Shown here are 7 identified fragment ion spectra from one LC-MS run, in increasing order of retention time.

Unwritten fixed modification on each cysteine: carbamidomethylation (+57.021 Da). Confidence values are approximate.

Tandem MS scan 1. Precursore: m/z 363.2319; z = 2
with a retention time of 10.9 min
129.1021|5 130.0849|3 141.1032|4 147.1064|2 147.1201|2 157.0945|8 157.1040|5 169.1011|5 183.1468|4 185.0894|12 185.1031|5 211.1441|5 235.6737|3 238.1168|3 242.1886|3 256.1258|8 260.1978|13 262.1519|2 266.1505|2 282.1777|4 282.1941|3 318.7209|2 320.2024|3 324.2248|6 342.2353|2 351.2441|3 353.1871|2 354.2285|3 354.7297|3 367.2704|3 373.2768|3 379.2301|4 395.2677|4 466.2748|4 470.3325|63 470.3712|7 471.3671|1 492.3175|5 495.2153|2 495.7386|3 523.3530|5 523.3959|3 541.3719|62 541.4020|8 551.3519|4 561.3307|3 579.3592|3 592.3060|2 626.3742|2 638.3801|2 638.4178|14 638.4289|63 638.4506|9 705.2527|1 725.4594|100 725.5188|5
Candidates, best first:
* SPAPILK (0.99)
Mods: none
Intensity explained: 74%
Order taken from the database: none
Identified fragments: 260.1978 y(2); 373.2768 y(3); 470.3325 y(4); 235.6737 y(4)++; 541.3719 y(5); 638.4289 y(6); 185.0894 b(2); 256.1258 b(3); 353.1871 b(4); 466.2748 b(5); 579.3592 b(6); 129.1021 y(1)-H2O; 130.0849 y(1)-NH3; 242.1886 y(2)-H2O; 238.1168 b(3)-H2O; 561.3307 b(6)-H2O; 157.0945 a(2); 354.2285 precursor-H2O++; 725.4594 precursor; 211.1441 int(PI); 266.1505 int(PAP); 395.2677 int(APIL); 492.3175 int(PAPIL)

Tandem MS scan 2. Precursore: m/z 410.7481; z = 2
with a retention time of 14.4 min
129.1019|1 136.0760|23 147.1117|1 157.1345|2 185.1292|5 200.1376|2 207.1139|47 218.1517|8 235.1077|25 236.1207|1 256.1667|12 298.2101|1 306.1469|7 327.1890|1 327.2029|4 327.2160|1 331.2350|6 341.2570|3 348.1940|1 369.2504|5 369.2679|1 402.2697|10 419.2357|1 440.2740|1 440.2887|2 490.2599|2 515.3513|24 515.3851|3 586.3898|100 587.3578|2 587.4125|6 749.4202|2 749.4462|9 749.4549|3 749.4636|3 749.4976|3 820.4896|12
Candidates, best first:
* AYALALAK (0.99)
Mods: none
Intensity explained: 87%
Order taken from the database: none
Identified fragments: 147.1117 y(1); 218.1517 y(2); 331.2350 y(3); 402.2697 y(4); 515.3513 y(5); 586.3898 y(6); 749.4549 y(7); 235.1077 b(2); 306.1469 b(3); 419.2357 b(4); 490.2599 b(5); 129.1019 y(1)-H2O; 200.1376 y(2)-H2O; 207.1139 a(2); 820.4896 precursor; 157.1345 int(AL-CO); 185.1292 int(AL); 256.1667 int(ALA); 298.2101 int(LAL); 348.1940 int(YAL); 369.2504 int(ALAL); 136.0760 Y immonium

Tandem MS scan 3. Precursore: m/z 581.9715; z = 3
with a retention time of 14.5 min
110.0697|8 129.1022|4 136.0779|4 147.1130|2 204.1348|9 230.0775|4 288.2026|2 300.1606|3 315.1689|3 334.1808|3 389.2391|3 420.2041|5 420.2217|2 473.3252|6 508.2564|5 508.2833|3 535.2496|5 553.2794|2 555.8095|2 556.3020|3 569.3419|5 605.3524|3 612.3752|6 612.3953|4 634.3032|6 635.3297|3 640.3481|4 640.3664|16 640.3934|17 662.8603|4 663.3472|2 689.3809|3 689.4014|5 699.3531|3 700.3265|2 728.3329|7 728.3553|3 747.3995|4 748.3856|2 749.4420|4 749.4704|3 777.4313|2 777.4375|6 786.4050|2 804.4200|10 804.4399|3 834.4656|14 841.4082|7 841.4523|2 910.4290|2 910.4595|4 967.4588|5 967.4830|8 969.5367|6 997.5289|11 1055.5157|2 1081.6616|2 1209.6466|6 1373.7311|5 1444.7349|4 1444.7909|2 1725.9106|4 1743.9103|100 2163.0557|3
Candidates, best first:
* IRDAIAHGYIVDSEGK (0.99)
Mods: none
Intensity explained: 58%
Order taken from the database: I1-I5, S13-E14
Identified fragments: 147.1130 y(1); 204.1348 y(2); 420.2041 y(4); 634.3032 y(6); 747.3995 y(7); 910.4595 y(8); 967.4830 y(9); 569.3419 b(5); 640.3664 b(6); 777.4375 b(7); 834.4656 b(8); 997.5289 b(9); 555.8095 b(10)++; 605.3524 b(11)++; 662.8603 b(12)++; 129.1022 y(1)-H2O; 315.1689 y(3)-H2O; 749.4420 a(7); 969.5367 a(9); 1743.9103 precursor; 334.1808 int(GYI); 110.0697 H immonium; 136.0779 Y immonium

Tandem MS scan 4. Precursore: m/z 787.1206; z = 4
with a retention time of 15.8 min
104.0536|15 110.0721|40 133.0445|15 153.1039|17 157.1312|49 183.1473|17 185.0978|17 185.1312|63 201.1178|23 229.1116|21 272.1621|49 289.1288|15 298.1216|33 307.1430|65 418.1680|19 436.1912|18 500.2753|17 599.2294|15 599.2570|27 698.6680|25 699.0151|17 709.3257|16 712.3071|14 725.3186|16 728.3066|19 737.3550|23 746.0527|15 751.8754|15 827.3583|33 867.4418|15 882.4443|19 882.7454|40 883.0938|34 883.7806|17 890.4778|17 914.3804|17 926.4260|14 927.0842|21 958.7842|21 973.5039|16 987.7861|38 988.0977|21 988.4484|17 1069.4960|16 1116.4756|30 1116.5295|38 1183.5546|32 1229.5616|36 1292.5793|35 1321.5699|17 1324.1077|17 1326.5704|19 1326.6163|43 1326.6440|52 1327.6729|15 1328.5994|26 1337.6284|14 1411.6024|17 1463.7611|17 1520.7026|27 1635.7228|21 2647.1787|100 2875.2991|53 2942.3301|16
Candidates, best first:
* ALSPMPVCRPECVANHPITTSVEYECK (0.90)
Mods: only the fixed ones
Intensity explained: 41%
Order taken from the database: A1-L2, P6-H16, V22-E23, C26-K27
Identified fragments: 307.1430 y(2); 436.1912 y(3); 599.2570 y(4); 827.3583 y(6); 914.3804 y(7); 1116.4756 y(9); 1229.5616 y(10); 1326.6163 y(11); 882.7454 y(22)+++; 926.4260 y(23)+++; 958.7842 y(24)+++; 987.7861 y(25)+++; 185.1312 b(2); 272.1621 b(3); 1116.5295 b(20)++; 418.1680 y(3)-H2O; 157.1312 a(2); 500.2753 int(PITTS); 104.0536 M immonium; 110.0721 H immonium; 133.0445 C(cam) immonium

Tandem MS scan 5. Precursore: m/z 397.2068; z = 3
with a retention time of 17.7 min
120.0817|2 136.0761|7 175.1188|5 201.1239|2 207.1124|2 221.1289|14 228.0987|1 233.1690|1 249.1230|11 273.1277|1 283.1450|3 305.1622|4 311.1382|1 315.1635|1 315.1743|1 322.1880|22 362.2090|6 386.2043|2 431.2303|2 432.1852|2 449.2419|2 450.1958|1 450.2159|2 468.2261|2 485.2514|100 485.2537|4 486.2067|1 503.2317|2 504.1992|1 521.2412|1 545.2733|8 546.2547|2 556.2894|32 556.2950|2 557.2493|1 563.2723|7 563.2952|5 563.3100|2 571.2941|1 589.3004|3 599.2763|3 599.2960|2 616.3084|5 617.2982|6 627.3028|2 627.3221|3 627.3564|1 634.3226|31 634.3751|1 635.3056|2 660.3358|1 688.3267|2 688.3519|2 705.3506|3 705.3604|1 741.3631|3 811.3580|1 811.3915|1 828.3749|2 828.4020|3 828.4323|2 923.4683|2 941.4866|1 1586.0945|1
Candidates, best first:
* TFISNAAYFR (0.99)
Mods: none
Intensity explained: 81%
Order taken from the database: T1-F2
Identified fragments: 175.1188 y(1); 322.1880 y(2); 485.2514 y(3); 556.2894 y(4); 627.3221 y(5); 741.3631 y(6); 828.4020 y(7); 941.4866 y(8); 249.1230 b(2); 362.2090 b(3); 449.2419 b(4); 634.3226 b(6); 705.3604 b(7); 305.1622 y(2)-NH3; 468.2261 y(3)-NH3; 923.4683 y(8)-H2O; 431.2303 b(4)-H2O; 545.2733 b(5)-H2O; 546.2547 b(5)-NH3; 616.3084 b(6)-H2O; 617.2982 b(6)-NH3; 688.3267 b(7)-NH3; 221.1289 a(2); 201.1239 int(IS); 283.1450 int(YF-CO); 311.1382 int(YF); 386.2043 int(ISNA); 120.0817 F immonium; 136.0761 Y immonium

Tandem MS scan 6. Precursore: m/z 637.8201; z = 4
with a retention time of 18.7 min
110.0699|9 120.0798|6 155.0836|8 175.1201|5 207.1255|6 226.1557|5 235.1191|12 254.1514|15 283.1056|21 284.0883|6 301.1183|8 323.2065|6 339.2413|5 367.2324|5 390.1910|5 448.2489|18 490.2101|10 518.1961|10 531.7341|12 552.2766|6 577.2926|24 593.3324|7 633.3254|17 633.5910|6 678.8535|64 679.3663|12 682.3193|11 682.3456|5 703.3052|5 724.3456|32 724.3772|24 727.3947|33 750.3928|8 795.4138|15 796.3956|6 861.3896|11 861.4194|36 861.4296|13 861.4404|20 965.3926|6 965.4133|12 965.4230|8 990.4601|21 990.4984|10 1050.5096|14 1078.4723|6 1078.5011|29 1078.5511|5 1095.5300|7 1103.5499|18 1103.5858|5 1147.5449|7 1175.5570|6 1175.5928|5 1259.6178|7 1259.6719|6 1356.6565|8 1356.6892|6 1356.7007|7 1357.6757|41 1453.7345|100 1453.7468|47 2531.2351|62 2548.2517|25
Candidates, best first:
* QGDPHGKFDLPPGVLEHFETATR (0.90)
Mods: none
Intensity explained: 44%
Order taken from the database: Q1-D3, P4-L10, G13-V14, H17-F18, T20-T22
Identified fragments: 175.1201 y(1); 448.2489 y(4); 577.2926 y(5); 861.4194 y(7); 990.4601 y(8); 1103.5499 y(9); 552.2766 y(9)++; 1259.6178 y(11); 1356.6892 y(12); 678.8535 y(12)++; 1453.7468 y(13); 301.1183 b(3); 1095.5300 b(10); 283.1056 b(3)-H2O; 284.0883 b(3)-NH3; 518.1961 b(5)-NH3; 703.3052 b(7)-NH3; 965.4133 b(9)-NH3; 1078.5011 b(10)-NH3; 1175.5570 b(11)-NH3; 633.3254 precursor-H2O++++; 2548.2517 precursor; 254.1514 int(PGV); 367.2324 int(PGVL); 593.3324 int(PPGVLE); 110.0699 H immonium; 120.0798 F immonium

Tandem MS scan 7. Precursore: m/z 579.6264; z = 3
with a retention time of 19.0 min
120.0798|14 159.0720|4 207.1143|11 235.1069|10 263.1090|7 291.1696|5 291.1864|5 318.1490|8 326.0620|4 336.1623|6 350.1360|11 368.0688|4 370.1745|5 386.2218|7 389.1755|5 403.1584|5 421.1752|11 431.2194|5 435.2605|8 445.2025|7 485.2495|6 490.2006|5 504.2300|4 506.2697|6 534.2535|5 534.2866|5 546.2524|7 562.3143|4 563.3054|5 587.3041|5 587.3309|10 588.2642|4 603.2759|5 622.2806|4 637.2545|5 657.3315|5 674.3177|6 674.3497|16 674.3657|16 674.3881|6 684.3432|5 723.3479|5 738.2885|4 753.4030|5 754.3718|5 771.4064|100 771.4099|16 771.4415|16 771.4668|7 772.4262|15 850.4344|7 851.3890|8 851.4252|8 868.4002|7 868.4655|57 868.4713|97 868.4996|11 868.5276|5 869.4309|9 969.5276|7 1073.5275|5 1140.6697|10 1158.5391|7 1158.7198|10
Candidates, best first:
* ASFDISFTPPSGQNIR (0.90)
Mods: none
Intensity explained: 28%
Order taken from the database: A1-D4, S6-F7, G12-R16
Identified fragments: 587.3309 y(5); 674.3657 y(6); 771.4099 y(7); 868.4655 y(8); 969.5276 y(9); 421.1752 b(4); 534.2535 b(5); 657.3315 y(6)-NH3; 753.4030 y(7)-H2O; 754.3718 y(7)-NH3; 851.4252 y(8)-NH3; 403.1584 b(4)-H2O; 603.2759 b(6)-H2O; 851.3890 b(8)-H2O; 350.1360 int(SFD); 370.1745 int(PSGQ); 120.0798 F immonium

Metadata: Sample species: Penaeus vannamei. Hemolymph hemocyanin dodecamer and hexamer fractions were separated by size-exclusion HPLC, reduced with DTT, alkylated with iodoacetic acid, digested with trypsin and cleaned on Strata-X SPE. Nano C18 LC was run on a TripleTOF 5600 in positive data-dependent acquisition mode. Sample conditions: material: hemolymph. The digestion used trypsin. Acquisition instrument: TripleTOF 5600.